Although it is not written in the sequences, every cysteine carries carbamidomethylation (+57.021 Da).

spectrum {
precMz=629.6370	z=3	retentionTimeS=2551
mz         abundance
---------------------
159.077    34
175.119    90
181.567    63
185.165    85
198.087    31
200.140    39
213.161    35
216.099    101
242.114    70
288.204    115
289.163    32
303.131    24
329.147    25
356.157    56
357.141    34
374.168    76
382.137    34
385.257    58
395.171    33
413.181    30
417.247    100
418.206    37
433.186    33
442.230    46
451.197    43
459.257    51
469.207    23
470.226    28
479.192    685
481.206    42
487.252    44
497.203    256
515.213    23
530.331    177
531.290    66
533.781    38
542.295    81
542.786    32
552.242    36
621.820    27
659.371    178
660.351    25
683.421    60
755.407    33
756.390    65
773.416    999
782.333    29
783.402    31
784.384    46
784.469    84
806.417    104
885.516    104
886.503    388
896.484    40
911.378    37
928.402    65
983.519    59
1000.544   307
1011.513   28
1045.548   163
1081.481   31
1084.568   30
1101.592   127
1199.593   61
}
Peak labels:
175.119: y1 +R
289.163: y2 +N
418.206: y3 +E
531.290: y4 +I
806.417: y6 +FQ
382.137: b3 +DHE
481.206: b4 +V
552.242: b5 +A
782.333: b7 +TE
911.378: b8 +E
1081.481: b9 +K(+42.01)
Assignment: DHEVATEEK(+42.01)FQIENR, probability 0.90
Modifications: acetylation on K9; Formula: C80H123N23O30; Error: +4.5 ppm; Explained intensity: 9%; From protein: Oxysterol-binding protein homolog 7 (OSH7, P38755); Location: 343-357; Taxon: Saccharomyces cerevisiae; Observed mass: 1885.889 Da

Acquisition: The sample analysed here came from Saccharomyces cerevisiae. The sample: material: cells; medium: medium lacking leucine and uracil. The enzyme used for digestion was trypsin. The measurements used Orbitrap Eclipse as the mass spectrometer and HCD for fragmentation.